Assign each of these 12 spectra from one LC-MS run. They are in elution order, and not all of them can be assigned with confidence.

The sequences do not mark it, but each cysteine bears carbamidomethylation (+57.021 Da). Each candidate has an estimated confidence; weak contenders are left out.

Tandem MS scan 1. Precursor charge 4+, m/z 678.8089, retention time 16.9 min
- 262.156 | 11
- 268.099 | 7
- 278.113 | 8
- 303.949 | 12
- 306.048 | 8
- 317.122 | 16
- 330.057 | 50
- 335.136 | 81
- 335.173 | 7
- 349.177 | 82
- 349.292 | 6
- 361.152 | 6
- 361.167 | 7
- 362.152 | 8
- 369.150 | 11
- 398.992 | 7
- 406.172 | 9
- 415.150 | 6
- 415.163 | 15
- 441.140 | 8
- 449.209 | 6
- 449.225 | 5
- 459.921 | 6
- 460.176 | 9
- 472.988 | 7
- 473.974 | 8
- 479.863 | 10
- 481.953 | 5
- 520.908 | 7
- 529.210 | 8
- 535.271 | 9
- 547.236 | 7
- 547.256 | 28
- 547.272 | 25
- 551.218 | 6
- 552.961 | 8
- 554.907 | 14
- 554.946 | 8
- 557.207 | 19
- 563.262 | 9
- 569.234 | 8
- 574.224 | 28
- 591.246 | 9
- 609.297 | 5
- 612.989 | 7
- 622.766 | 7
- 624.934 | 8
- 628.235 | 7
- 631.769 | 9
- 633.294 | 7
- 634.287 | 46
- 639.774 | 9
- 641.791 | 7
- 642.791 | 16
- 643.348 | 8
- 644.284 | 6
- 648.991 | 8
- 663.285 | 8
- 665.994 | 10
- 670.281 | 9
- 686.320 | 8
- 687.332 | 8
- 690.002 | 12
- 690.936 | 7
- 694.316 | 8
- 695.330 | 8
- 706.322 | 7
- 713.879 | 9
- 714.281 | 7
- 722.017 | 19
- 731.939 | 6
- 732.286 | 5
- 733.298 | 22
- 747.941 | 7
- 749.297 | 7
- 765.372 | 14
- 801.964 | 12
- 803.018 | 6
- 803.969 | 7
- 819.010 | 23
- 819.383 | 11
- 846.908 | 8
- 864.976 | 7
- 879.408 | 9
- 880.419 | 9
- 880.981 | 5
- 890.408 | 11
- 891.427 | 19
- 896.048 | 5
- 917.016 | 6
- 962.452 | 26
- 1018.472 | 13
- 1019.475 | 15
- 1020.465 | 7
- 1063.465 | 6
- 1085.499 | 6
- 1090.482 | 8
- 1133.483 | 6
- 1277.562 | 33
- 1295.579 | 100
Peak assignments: no assignments
Call: none found
Measured neutral mass: 2711.206 Da

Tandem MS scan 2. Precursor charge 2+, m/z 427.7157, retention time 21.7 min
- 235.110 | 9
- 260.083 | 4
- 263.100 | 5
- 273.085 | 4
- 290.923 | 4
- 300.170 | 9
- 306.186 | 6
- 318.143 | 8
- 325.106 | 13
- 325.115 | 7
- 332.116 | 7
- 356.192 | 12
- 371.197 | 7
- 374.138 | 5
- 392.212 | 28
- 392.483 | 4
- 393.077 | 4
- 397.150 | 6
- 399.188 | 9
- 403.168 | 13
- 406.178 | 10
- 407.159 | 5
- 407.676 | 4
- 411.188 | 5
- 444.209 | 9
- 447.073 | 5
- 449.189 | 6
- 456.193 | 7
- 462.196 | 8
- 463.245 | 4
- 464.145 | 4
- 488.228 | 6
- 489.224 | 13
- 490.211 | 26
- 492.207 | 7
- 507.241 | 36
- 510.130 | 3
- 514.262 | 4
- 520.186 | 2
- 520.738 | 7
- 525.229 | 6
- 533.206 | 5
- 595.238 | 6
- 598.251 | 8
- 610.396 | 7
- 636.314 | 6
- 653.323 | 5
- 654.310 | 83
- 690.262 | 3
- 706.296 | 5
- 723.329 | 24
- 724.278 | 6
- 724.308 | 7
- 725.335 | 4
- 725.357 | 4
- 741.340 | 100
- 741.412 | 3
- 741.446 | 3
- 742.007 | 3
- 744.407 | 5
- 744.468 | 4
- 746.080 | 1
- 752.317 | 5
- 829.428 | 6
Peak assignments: 654.310 y5+, 741.340 y6+, 444.209 b4+, 723.329 y6-H2O+, 724.308 y6-NH3+
Call: ISNETYK (40%)
Measured neutral mass: 853.417 Da

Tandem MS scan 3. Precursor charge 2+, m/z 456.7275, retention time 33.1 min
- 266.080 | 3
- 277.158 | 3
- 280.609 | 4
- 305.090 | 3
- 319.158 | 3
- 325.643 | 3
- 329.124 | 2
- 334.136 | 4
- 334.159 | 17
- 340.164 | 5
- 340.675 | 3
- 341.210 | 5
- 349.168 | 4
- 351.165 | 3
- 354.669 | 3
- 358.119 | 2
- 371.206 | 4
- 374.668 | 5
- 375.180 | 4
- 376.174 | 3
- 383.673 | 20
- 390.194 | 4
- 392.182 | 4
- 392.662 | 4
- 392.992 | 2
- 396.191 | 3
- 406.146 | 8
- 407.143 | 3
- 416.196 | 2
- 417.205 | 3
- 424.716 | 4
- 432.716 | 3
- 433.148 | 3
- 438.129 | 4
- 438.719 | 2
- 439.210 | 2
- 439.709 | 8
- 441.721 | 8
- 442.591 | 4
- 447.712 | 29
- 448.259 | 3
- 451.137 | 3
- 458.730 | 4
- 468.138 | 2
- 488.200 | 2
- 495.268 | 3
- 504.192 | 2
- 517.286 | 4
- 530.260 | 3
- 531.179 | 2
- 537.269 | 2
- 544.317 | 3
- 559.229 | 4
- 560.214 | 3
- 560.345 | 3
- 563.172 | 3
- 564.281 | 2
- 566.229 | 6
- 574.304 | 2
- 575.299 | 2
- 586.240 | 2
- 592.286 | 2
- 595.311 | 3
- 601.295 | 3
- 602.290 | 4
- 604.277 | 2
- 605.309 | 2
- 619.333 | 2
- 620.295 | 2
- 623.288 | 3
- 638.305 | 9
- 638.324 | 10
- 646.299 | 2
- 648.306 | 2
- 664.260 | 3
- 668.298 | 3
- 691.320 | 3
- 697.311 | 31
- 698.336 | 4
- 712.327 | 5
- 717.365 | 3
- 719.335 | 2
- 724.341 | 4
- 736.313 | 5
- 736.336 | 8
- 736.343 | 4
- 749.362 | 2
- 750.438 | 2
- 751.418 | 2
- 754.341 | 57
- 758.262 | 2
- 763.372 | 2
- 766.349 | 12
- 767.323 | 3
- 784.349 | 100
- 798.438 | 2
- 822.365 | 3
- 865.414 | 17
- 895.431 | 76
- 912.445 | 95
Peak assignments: no assignments
Call: unknown
Measured neutral mass: 911.440 Da

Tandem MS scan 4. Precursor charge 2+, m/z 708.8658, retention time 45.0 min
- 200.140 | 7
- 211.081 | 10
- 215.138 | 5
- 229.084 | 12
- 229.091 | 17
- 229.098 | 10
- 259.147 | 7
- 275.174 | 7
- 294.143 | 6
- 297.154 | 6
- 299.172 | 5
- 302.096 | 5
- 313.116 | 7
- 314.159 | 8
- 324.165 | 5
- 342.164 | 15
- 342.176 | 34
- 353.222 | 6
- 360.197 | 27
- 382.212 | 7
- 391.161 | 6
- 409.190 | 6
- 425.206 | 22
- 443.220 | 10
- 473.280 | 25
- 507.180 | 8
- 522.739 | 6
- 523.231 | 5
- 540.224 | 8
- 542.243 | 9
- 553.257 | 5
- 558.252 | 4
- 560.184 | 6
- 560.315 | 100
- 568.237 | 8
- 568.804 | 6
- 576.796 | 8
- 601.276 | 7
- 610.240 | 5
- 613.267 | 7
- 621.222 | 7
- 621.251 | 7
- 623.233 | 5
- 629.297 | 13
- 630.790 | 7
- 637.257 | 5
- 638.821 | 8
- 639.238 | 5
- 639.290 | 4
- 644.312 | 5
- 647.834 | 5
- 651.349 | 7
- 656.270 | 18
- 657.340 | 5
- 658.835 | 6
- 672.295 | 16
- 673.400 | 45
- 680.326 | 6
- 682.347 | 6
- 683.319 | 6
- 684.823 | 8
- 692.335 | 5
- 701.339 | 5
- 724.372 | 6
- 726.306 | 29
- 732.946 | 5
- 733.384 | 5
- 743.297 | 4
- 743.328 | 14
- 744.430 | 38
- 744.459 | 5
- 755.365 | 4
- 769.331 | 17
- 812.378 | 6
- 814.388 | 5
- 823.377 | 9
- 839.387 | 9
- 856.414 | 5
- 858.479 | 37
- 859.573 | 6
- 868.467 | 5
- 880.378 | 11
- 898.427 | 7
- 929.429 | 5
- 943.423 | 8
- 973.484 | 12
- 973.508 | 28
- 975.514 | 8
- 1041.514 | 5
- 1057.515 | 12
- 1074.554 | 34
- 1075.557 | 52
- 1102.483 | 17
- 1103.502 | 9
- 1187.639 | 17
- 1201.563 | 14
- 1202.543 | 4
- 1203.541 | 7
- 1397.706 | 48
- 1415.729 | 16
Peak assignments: no assignments
Call: no reliable match
Measured neutral mass: 1415.717 Da
Part of the spectrum fits: NNLTDNAISIGQR/2 at m/z 708.37, with 342.176 b3+, 360.197 y3+, 473.280 y4+, 558.252 b5+, 560.315 y5+, 672.295 b6+, 673.400 y6+, 743.328 b7+, 856.414 b8+, 858.479 y8+, 973.508 y9+, 1074.554 y10+, 1187.639 y11+

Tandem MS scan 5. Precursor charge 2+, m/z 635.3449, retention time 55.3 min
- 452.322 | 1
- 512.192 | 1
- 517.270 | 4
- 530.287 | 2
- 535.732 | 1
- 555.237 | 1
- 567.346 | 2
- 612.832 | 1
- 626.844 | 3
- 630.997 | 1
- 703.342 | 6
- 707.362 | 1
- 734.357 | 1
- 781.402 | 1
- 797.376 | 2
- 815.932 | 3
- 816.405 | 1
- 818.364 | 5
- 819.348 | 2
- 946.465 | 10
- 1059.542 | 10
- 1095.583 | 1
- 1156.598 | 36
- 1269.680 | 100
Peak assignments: no assignments
Call: unidentified
Measured neutral mass: 1268.675 Da

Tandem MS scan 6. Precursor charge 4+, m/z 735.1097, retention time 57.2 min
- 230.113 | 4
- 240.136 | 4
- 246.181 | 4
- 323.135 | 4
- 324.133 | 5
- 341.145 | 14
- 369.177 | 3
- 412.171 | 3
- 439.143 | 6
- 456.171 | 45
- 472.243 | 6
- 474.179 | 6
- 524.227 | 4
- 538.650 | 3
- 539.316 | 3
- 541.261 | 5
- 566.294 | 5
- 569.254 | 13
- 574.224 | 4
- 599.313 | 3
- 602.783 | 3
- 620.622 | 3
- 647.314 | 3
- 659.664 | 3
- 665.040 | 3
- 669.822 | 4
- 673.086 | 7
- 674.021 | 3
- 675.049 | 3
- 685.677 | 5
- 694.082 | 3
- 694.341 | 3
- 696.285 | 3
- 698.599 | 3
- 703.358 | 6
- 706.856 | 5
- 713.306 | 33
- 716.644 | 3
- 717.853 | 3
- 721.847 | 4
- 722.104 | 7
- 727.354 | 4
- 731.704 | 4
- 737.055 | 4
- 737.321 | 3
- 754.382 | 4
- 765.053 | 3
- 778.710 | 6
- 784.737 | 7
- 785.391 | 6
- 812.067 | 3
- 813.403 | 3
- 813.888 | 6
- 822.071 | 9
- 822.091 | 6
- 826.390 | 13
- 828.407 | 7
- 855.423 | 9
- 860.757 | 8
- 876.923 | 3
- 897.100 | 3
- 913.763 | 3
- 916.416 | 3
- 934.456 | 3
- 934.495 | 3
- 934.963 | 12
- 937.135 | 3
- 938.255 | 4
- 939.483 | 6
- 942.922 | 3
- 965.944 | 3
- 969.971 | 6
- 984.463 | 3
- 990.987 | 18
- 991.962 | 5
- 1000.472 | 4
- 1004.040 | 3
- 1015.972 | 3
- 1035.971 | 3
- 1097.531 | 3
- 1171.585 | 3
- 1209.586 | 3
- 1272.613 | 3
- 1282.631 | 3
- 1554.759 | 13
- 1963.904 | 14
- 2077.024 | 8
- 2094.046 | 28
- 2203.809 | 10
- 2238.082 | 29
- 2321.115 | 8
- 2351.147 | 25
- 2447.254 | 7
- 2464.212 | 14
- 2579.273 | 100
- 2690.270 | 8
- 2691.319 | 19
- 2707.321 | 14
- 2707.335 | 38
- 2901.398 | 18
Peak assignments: no assignments
Call: none found
Measured neutral mass: 2936.410 Da

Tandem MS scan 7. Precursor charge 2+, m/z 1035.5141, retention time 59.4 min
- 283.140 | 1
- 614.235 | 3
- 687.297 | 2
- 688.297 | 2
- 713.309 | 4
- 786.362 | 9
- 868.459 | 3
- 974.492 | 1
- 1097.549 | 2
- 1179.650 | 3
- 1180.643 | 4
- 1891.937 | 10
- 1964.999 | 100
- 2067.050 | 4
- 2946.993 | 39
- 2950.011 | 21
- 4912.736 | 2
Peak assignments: no assignments
Call: not identified
Measured neutral mass: 2069.014 Da

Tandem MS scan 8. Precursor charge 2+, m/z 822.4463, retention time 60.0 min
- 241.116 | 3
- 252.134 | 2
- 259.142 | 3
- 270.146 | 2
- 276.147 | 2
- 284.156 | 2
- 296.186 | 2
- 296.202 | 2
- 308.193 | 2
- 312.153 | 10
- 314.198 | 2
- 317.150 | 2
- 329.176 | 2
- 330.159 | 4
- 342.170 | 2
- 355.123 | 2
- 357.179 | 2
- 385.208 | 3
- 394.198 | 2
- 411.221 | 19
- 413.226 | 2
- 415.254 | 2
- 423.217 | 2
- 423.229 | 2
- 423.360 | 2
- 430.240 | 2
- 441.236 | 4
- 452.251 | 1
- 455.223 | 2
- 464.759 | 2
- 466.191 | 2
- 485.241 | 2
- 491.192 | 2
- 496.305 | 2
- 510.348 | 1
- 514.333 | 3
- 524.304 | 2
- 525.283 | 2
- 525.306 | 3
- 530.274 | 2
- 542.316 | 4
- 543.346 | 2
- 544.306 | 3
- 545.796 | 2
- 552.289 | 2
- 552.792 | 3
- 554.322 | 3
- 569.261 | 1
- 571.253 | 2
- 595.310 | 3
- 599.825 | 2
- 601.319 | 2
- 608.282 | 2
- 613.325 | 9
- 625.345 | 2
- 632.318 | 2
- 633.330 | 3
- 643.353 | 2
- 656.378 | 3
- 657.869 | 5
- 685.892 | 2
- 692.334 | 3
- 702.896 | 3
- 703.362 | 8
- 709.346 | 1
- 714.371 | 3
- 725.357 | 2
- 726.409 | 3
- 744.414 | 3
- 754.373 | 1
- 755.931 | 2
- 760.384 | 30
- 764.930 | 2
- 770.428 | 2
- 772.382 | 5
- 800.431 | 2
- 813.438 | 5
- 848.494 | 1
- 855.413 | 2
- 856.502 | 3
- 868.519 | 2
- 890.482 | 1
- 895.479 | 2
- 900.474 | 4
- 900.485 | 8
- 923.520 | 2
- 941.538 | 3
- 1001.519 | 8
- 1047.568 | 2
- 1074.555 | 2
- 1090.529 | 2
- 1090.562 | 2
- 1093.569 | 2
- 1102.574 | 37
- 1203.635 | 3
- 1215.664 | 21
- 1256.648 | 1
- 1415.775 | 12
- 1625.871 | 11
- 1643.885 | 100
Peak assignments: no assignments
Call: unidentified
Measured neutral mass: 1642.878 Da

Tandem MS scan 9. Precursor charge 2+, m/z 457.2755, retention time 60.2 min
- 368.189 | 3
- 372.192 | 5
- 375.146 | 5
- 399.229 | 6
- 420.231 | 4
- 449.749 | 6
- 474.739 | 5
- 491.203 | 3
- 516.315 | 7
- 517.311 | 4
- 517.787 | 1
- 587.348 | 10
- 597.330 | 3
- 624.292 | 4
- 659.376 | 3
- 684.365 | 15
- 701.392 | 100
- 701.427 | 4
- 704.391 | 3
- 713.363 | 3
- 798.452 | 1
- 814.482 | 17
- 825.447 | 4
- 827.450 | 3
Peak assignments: no assignments
Call: none found
Measured neutral mass: 912.536 Da

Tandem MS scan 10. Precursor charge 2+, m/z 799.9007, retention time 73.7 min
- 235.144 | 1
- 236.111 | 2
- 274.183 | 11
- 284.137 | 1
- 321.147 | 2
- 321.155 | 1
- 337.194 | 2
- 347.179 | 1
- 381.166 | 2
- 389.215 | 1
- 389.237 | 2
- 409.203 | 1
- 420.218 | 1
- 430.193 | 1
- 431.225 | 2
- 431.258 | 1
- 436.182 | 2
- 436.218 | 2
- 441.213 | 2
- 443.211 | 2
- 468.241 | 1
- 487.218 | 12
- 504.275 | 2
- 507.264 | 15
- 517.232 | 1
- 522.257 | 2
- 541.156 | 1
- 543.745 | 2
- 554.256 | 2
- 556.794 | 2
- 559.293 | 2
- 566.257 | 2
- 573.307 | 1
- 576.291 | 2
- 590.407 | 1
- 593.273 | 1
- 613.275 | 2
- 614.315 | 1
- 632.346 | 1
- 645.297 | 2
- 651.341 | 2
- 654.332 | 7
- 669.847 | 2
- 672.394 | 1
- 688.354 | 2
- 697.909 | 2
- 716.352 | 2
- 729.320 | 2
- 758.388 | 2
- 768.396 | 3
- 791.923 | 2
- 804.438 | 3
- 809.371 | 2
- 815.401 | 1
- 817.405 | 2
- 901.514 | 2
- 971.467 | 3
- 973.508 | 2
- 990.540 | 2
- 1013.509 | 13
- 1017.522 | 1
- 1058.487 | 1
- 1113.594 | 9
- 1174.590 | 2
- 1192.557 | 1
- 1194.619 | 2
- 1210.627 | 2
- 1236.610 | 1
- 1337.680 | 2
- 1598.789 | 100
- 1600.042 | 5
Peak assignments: 274.183 y2+, 389.215 y3+, 654.332 y5+, 817.405 y6+, 409.203 y6++, 1013.509 y8+, 507.264 y8++, 556.794 y9++, 614.315 y10++, 487.218 b4+, 1192.557 b10-H2O+, 1598.789 parent+
Call: [Gln->pyro-Glu]-QLFDVPVYHQDVR (85%)
Mods: cyclisation to pyroglutamate on the N-terminus
Error: -1.3 ppm
Matched intensity: 59%
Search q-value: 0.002
Measured neutral mass: 1597.787 Da

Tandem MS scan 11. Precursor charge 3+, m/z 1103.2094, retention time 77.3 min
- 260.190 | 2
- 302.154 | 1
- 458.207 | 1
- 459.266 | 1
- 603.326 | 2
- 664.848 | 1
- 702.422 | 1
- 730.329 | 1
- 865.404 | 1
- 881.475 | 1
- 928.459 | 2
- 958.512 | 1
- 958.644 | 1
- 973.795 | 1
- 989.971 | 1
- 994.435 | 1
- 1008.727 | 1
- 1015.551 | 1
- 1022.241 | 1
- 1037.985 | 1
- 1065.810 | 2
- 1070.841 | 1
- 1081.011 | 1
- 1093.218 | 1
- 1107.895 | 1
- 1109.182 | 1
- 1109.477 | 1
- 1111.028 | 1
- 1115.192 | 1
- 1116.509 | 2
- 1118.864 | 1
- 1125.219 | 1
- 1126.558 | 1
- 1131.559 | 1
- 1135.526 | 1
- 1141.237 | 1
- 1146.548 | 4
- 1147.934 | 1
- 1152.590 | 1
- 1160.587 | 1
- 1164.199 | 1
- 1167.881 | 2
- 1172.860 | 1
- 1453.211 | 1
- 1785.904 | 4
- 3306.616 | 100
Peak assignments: no assignments
Call: no confident match
Measured neutral mass: 3306.606 Da

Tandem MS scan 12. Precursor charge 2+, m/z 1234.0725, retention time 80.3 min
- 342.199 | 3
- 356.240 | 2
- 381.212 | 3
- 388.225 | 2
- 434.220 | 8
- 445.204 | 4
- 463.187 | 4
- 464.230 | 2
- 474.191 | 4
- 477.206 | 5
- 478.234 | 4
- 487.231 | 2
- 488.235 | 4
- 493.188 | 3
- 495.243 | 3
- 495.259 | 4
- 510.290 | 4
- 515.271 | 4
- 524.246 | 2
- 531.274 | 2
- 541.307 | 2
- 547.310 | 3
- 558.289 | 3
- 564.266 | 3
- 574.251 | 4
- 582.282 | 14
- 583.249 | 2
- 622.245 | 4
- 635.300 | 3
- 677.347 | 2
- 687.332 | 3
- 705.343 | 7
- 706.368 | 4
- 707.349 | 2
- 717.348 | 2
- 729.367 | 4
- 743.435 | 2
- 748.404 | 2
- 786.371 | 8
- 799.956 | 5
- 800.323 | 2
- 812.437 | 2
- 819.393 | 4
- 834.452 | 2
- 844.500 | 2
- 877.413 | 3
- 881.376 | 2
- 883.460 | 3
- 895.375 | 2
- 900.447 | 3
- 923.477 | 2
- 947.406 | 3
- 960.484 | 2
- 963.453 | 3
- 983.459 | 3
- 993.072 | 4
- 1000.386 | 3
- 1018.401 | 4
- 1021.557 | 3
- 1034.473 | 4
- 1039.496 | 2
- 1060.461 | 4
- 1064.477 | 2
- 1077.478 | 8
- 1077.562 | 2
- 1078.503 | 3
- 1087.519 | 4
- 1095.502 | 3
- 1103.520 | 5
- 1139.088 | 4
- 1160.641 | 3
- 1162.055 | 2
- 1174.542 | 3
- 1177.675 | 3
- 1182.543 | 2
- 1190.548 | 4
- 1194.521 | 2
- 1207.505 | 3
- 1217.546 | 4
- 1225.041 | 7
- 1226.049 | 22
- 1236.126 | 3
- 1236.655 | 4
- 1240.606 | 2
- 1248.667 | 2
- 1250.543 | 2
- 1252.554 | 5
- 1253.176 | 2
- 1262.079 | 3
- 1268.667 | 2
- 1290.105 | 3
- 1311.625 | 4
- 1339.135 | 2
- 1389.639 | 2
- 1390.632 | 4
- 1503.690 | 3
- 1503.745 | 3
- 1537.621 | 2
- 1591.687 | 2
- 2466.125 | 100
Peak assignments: no assignments
Call: not identified
Measured neutral mass: 2466.130 Da
Part of the spectrum fits: TDFVELGNSNPDFMLGFSNSFK/2 at m/z 1233.56, with 381.212 y3+, 495.259 y4+, 705.343 b6+, 1077.478 b10+, 1174.542 b11+, 1503.690 y13+

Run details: The sample was taken from Flavobacterium johnsoniae. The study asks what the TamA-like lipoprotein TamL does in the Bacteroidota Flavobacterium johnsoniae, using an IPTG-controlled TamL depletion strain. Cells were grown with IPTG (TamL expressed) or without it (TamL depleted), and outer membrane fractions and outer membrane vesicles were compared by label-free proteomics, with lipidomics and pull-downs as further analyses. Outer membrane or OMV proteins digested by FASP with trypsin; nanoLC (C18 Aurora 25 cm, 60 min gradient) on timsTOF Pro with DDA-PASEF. Sample conditions: medium: CYE medium. enzyme=trypsin. Spectrometer: timsTOF Pro.